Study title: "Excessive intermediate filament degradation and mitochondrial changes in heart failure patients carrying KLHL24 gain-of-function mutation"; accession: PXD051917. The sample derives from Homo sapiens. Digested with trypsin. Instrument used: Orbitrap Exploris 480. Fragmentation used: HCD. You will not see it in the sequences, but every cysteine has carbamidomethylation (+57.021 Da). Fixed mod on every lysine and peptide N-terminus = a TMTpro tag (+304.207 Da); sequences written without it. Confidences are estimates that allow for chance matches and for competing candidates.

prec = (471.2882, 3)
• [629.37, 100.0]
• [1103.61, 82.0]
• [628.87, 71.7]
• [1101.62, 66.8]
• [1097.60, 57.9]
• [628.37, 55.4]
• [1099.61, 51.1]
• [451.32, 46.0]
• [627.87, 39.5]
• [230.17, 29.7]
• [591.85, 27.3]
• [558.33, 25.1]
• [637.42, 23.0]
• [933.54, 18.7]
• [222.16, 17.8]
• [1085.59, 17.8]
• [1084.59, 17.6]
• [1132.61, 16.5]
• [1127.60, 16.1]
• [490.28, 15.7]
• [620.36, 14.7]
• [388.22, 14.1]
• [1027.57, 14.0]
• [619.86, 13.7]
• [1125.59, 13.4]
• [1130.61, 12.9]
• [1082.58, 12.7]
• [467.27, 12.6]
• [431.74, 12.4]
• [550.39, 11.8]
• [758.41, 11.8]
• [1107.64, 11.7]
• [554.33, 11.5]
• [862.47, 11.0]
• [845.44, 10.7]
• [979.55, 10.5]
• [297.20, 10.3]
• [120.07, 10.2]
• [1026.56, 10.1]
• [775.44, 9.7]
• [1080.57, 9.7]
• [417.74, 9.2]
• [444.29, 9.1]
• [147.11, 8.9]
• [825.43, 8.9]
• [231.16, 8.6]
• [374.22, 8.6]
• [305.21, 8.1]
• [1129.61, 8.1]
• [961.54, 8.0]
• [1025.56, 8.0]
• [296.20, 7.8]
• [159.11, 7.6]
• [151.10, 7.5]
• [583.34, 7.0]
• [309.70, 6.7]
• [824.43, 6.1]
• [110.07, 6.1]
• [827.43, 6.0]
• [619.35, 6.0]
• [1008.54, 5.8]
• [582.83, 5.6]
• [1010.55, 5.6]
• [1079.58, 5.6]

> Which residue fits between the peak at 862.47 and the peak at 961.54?
Spacing 99.07 -> valine (V), residue mass 99.07.

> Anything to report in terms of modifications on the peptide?
No, none to report.

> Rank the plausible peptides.
RNAESVK (high)

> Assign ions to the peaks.
231.16 = b1++; 305.21 = cleaved tag; 388.22 = b4++; 431.74 = b5++; 451.32 = y1; 550.39 = y2; 558.33 = b2-NH3; 629.37 = b3-NH3; 637.42 = y3; 758.41 = b4-NH3; 775.44 = b4; 845.44 = b5-NH3; 862.47 = b5; 933.54 = a6; 961.54 = b6

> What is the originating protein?
Myosin-6 (MYH6, P13533), residues 1834 to 1840 (other genes whose proteins hold it: 1).

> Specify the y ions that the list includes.
y1, y2 and y3.